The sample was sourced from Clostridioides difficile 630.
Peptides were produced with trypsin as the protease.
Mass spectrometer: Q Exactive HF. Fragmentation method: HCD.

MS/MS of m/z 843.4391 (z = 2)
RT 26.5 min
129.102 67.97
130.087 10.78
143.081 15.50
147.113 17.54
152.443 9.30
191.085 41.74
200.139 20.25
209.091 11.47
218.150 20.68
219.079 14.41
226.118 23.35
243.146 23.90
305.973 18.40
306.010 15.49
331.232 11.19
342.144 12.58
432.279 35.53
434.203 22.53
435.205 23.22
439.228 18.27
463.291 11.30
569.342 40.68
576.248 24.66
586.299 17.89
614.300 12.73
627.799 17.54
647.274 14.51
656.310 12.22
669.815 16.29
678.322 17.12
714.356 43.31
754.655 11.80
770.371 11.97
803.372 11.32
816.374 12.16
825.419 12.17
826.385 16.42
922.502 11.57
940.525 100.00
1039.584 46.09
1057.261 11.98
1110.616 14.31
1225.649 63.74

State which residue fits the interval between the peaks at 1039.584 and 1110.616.
Between the peaks lies a gap of 71.032, matching alanine (A), for which the residue mass is 71.037.

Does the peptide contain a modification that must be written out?
None to report.

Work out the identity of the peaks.
940.525	y9
129.102	y1-H2O
1225.649	y12
1039.584	y10
191.085	a2
569.342	y5
432.279	y4
576.248	b5
243.146	int. NK
218.150	y2
200.139	y2-H2O
147.113	y1
627.799	b12++
678.322	b13++
669.815	b13-NH3++
647.274	b6
219.079	b2
1110.616	y11
770.371	b15++
922.502	y9-H2O
803.372	b8
331.232	y3
130.087	y1-NH3

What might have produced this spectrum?
1) SMNKDAVGQSVHTIAK (99%)